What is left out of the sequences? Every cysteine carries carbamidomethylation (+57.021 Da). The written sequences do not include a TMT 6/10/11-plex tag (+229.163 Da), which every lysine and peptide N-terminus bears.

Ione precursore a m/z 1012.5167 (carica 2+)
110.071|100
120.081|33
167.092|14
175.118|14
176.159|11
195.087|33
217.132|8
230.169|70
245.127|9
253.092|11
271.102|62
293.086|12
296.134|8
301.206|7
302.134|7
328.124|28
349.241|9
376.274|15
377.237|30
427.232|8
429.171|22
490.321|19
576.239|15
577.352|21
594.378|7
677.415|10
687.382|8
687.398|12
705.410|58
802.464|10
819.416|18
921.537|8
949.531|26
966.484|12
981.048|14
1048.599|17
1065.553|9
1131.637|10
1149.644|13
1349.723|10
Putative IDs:
* FLSQPFVTAEVFTGHD	confident, 99%
Mods: only the fixed ones
Formula: C92[13C]4H139N20[15N]O27
Theoretical neutral mass: 2023.0254 Da
Share of listed intensity explained: 83%
Bond coverage: 13 of 15
Species: Nematostella vectensis
Peak assignments:
m/z 271.102: y2
m/z 328.124: y3
m/z 429.171: y4
m/z 576.239: y5
m/z 377.237: b1
m/z 490.321: b2
m/z 577.352: b3
m/z 705.410: b4
m/z 802.464: b5
m/z 949.531: b6
m/z 1048.599: b7
m/z 1149.644: b8
m/z 1349.723: b10
m/z 253.092: y2-H2O
m/z 687.398: b4-H2O
m/z 1131.637: b8-H2O
m/z 349.241: a1
m/z 677.415: a4
m/z 921.537: a6
m/z 167.092: GH-CO internal
m/z 195.087: GH internal
m/z 217.132: PF-CO internal
m/z 245.127: PF internal
m/z 296.134: TGH internal
m/z 302.134: TAE internal
m/z 110.071: immonium H
m/z 120.081: immonium F
m/z 230.169: intact tag

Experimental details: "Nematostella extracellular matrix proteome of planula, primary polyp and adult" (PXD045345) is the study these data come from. The sample under study is from Nematostella vectensis. Conditions of this sample: material: decellularized mesoglea (extracellular matrix). enzyme=trypsin. Acquired on Q Exactive.